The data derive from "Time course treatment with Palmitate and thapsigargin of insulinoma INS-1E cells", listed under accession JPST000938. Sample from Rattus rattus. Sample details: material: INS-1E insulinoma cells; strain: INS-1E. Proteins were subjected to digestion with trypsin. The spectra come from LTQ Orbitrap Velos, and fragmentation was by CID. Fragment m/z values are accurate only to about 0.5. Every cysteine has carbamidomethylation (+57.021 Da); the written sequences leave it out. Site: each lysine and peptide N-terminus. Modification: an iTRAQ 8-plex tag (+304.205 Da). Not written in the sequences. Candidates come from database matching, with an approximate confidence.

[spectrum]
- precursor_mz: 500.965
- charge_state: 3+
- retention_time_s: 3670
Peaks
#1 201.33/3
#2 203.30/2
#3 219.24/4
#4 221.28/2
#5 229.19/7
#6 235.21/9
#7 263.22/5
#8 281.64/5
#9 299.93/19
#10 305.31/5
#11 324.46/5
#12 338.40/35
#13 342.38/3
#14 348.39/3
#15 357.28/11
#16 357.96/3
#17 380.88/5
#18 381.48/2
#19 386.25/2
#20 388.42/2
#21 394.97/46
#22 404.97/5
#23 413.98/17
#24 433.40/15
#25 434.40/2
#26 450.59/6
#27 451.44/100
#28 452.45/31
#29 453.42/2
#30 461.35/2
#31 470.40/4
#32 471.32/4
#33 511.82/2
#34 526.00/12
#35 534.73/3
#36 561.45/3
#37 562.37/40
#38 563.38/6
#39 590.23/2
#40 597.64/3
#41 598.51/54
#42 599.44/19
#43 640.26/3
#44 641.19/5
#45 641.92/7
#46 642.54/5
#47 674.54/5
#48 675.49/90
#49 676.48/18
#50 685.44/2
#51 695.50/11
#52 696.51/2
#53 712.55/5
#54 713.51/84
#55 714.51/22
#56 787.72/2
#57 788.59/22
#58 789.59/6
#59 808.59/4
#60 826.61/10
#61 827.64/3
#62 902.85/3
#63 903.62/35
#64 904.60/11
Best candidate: QELLDFK (60%); QELIDFK (35%)
These differ only by I and L, which have the same mass.
Peaks accounted for, assuming the first: 299.93 y2^2, 338.40 b3^2, 357.28 y3^2, 394.97 b4^2, 413.98 y4^2, 433.40 b1, 451.44 y1, 470.40 y5^2, 526.00 b6^2 or y6-H2O^2, 562.37 b2, 563.38 b2+i, 598.51 y2, 599.44 y2+i, 675.49 b3, 676.48 b3+i, 695.50 y3-H2O, 713.51 y3, 714.51 y3+i, 788.59 b4, 789.59 b4+i, 808.59 y4-H2O, 826.61 y4, 827.64 y4+i, 903.62 b5, 904.60 b5+i